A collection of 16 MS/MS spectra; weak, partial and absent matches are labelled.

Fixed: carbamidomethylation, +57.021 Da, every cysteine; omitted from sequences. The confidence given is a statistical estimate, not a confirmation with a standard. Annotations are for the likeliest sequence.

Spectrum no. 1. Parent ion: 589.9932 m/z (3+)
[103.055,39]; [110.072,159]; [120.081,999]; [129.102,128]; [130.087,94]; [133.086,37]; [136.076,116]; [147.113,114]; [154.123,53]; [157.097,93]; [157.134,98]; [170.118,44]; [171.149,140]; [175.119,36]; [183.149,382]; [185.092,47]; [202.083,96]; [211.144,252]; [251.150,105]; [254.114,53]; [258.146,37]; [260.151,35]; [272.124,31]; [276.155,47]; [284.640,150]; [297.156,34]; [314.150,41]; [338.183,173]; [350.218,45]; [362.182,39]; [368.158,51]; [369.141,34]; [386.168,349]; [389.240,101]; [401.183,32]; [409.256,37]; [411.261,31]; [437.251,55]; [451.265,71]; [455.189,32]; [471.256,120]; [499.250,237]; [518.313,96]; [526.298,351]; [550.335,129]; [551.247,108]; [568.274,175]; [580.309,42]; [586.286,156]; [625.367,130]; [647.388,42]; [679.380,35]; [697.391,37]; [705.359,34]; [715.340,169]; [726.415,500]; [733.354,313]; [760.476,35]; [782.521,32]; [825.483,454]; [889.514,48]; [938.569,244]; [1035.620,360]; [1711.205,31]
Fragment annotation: none
Proposed peptides: unidentified

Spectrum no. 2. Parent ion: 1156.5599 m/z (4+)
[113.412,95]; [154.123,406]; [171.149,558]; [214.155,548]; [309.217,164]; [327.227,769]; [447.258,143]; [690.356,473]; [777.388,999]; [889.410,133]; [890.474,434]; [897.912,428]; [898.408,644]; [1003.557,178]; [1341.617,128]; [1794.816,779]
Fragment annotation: none
Proposed peptides: none found

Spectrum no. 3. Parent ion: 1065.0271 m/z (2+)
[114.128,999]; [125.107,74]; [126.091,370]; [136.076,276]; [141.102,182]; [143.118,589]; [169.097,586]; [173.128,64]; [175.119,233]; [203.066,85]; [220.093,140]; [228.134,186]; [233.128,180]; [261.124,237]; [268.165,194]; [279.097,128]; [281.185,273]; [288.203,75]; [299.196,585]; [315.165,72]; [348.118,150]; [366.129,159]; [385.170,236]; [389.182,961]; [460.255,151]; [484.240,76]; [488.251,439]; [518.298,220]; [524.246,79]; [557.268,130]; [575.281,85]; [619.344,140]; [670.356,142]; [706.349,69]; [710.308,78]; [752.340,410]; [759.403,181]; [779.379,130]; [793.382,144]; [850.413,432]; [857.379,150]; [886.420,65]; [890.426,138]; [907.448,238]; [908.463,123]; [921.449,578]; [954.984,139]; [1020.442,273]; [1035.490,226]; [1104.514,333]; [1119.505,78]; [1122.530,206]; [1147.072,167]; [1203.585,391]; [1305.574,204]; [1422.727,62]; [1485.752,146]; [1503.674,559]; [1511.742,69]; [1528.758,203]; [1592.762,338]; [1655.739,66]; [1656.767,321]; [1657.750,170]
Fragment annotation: none
Proposed peptides: no peptide assigned

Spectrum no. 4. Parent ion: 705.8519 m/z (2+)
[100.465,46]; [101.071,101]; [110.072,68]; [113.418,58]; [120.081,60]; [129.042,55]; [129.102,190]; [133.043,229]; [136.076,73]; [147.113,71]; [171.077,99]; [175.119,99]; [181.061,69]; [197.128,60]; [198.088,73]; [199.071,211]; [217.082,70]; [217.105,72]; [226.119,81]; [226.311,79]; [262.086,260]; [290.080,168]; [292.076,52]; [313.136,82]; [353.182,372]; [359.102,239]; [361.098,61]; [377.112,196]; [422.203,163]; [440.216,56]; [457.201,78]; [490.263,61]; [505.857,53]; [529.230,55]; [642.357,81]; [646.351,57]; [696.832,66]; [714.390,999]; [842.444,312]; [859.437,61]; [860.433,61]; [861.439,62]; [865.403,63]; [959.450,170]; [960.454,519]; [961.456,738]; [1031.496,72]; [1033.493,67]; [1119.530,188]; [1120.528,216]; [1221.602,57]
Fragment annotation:
101.07,imm Q
175.12,y1
197.13,a2
353.18,b3
422.20,b4-H2O
440.22,b4
714.39,y7
842.44,y8
Proposed peptides:
- [-17.0265]-QLQSEQPQTAAAR (75%)
- another sequence or form (25%)

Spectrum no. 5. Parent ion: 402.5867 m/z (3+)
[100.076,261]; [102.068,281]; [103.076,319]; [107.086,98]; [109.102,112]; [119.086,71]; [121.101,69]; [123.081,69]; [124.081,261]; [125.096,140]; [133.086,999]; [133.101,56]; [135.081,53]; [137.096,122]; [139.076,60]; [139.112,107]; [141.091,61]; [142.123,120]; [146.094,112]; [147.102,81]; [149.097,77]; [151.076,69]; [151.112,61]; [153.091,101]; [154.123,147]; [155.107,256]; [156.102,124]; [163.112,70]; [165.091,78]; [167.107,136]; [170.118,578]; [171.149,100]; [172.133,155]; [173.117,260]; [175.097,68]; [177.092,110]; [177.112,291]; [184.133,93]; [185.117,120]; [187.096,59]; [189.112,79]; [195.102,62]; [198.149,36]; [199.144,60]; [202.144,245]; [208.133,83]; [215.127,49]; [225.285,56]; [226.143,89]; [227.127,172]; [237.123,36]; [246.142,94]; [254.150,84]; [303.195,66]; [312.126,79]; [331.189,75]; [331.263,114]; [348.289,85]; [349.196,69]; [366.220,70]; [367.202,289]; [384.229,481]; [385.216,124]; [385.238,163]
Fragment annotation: none
Proposed peptides: none found

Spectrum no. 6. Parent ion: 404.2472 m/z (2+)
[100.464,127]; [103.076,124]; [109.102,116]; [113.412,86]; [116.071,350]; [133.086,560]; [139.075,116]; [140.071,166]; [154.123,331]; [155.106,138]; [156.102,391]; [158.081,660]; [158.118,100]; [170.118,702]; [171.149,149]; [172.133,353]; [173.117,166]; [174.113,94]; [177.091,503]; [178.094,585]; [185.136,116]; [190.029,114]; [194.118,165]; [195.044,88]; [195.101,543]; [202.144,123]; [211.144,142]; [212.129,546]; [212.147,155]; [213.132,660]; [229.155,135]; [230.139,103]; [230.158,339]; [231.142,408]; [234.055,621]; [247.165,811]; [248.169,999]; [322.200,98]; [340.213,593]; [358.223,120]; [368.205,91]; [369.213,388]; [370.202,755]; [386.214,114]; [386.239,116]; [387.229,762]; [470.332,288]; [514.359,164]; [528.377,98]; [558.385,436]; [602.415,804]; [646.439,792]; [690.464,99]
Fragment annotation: none
Proposed peptides: unknown

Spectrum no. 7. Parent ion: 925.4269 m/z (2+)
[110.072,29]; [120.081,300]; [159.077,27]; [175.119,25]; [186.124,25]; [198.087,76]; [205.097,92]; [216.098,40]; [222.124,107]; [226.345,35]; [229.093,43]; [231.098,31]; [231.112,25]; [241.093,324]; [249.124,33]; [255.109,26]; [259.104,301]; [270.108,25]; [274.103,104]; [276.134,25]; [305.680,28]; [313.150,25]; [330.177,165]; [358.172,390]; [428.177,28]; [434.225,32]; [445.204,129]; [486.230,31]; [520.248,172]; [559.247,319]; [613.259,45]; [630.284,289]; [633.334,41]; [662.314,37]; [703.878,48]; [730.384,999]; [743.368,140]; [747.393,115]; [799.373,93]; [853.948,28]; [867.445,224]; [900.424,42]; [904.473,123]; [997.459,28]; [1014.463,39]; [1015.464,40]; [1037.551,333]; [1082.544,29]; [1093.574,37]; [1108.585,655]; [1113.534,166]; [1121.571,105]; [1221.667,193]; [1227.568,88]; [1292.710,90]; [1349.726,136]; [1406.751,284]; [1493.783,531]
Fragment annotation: none
Proposed peptides: unassigned

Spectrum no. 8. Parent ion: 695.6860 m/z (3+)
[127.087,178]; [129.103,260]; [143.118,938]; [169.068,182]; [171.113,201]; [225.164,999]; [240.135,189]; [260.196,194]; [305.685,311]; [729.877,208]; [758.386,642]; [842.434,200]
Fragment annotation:
129.10,y1-H2O
143.12,a2
171.11,b2
240.14,b3-H2O
260.20,y2
729.88,y15²⁺
758.39,y16²⁺
842.43,y18²⁺
Proposed peptides:
- GLSSGPAGEGEGGAGSEKPTVLK (60%)
- another sequence or form (40%)

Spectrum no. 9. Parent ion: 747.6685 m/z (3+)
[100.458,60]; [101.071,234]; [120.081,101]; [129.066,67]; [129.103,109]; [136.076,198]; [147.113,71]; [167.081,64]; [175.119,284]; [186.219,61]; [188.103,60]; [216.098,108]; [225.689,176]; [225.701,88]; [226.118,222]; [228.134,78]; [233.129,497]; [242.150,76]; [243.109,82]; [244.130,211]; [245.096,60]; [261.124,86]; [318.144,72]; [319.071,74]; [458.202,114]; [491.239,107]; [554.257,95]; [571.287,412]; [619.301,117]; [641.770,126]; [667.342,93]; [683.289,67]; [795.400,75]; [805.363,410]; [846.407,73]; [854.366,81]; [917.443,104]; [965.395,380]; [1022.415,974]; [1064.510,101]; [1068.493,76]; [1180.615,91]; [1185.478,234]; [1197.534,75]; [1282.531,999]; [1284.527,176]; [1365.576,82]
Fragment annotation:
101.07,imm Q
136.08,imm Y
175.12,y1
188.10,a2
216.10,b2
228.13,int(NL)
233.13,int(PY-CO)
242.15,int(LQ)
243.11,int(QN)
245.10,int(M[+15.9949]P)
261.12,int(PY)
318.14,int(PYG)
458.20,b4
491.24,y4
554.26,b5-NH3
571.29,b5
619.30,y5
641.77,y11²⁺
667.34,b6-NH3
795.40,b7-NH3
805.36,y7
965.40,y8
1022.42,y9
1185.48,y10
1282.53,y11
1365.58,y12-CH4SO
Proposed peptides:
- NTQNLLQM[+15.9949]PYGCGEQNMAR (99%)

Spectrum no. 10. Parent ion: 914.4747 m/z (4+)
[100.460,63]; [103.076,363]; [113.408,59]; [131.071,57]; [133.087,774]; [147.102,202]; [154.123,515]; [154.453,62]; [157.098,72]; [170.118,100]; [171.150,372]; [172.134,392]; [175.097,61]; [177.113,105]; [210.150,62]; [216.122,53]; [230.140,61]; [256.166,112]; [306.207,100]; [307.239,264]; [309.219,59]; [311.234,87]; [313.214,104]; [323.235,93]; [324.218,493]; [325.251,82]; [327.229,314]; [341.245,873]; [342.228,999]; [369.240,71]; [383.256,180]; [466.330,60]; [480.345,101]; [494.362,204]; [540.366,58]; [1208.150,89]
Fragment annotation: none
Proposed peptides: no reliable match

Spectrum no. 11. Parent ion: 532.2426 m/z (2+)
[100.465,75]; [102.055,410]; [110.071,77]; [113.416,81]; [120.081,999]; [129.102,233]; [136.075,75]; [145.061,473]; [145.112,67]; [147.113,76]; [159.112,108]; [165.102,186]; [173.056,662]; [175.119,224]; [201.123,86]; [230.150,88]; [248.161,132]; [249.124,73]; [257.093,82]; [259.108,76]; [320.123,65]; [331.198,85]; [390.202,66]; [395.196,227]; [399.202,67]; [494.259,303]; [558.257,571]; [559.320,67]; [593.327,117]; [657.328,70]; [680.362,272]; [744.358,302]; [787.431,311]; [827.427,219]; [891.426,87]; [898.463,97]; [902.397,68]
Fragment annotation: none
Proposed peptides: none found

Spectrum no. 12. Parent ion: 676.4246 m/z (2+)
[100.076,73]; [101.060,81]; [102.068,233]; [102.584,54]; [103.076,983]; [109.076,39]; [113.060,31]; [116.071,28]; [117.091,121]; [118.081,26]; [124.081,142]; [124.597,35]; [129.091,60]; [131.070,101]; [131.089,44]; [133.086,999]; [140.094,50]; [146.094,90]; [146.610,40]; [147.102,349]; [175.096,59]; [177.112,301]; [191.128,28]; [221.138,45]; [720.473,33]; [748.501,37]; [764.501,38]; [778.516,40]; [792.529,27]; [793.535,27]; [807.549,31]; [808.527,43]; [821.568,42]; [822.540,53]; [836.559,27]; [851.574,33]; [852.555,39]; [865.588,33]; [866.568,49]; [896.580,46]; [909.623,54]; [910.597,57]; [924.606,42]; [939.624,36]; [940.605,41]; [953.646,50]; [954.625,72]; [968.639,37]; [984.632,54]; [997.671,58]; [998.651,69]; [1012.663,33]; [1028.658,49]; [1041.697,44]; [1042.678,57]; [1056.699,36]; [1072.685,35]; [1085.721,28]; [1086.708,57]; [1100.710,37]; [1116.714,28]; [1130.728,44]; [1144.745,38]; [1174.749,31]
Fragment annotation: none
Proposed peptides: unassigned

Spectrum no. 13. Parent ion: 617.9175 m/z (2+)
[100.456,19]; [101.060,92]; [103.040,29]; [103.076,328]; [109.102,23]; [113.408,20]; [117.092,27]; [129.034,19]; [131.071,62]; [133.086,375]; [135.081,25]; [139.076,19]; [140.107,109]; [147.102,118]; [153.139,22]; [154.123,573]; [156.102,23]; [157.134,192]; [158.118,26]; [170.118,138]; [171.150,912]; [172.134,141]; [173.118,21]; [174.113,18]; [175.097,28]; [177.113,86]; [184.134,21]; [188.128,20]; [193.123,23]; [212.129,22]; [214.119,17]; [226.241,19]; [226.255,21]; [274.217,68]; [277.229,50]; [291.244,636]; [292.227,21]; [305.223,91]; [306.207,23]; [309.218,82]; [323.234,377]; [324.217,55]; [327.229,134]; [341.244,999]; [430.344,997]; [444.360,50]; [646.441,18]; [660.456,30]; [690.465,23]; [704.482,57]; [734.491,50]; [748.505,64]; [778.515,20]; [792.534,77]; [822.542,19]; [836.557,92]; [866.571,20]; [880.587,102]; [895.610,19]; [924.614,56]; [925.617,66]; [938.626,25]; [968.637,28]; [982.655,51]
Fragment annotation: none
Proposed peptides: unassigned

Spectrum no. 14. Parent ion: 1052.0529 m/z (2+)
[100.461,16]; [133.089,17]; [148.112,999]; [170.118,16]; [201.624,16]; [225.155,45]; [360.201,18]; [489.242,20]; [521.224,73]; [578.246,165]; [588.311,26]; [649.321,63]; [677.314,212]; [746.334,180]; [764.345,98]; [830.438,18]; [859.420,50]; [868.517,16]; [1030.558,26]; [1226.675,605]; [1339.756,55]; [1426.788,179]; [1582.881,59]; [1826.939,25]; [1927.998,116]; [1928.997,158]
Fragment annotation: none
Proposed peptides: none found

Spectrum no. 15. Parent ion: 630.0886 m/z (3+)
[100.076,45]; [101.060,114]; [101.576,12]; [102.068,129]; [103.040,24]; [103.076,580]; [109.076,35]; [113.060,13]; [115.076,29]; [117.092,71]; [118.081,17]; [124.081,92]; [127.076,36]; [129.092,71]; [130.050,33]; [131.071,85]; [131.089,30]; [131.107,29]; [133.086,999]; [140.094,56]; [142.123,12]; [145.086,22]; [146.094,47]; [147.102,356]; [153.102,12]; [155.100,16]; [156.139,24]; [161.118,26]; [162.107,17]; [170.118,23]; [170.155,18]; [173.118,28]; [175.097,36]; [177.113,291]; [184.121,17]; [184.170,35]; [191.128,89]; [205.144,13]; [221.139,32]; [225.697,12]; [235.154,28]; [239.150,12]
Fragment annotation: none
Proposed peptides: not identified

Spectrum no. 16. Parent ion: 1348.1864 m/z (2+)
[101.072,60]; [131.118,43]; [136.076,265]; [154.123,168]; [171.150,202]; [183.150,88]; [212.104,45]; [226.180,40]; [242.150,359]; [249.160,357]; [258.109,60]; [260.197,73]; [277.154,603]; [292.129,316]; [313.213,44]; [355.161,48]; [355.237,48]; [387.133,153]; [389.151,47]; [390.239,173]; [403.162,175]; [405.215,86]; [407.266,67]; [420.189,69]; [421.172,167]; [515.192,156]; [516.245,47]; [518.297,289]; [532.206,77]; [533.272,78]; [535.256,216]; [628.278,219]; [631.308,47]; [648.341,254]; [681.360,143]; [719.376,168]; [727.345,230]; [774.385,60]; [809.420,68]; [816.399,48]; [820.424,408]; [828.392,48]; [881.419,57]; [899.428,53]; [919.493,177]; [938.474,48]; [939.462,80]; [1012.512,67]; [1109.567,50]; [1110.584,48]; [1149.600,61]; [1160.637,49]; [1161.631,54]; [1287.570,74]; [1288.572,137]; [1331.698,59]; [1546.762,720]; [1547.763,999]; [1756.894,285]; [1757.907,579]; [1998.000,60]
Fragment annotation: none
Proposed peptides: no peptide assigned

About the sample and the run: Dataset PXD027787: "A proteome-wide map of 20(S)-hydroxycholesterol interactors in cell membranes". The analysed material came from Mus musculus. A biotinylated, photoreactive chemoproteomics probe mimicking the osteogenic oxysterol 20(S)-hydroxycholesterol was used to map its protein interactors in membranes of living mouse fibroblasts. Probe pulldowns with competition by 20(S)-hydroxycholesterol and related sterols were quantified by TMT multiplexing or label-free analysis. Recorded for this sample: strain: NIH3T3; material: cell lysate; extract: biotinylated 20(S)-hydroxycholesterol probe pulldown. The peptides come from proteins digested with trypsin. These are HCD spectra.